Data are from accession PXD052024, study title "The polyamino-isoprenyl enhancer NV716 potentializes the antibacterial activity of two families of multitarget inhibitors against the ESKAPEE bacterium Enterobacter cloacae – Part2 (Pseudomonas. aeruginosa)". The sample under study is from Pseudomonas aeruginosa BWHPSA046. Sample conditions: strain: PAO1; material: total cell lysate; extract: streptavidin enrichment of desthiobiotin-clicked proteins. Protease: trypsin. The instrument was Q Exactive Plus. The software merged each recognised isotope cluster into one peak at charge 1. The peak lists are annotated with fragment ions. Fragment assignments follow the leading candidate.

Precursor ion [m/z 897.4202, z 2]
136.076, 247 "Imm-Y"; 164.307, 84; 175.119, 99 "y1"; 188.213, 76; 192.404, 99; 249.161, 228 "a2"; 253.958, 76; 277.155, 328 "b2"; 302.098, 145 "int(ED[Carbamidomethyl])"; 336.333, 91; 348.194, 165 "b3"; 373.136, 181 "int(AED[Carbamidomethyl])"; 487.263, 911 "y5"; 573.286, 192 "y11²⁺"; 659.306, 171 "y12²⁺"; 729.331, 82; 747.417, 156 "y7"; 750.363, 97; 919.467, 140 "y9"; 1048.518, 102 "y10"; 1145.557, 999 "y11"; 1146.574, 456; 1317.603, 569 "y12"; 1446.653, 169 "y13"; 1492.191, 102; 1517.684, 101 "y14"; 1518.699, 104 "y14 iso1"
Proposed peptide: LYAED[Carbamidomethyl]PEGDFLPASGR - 0.75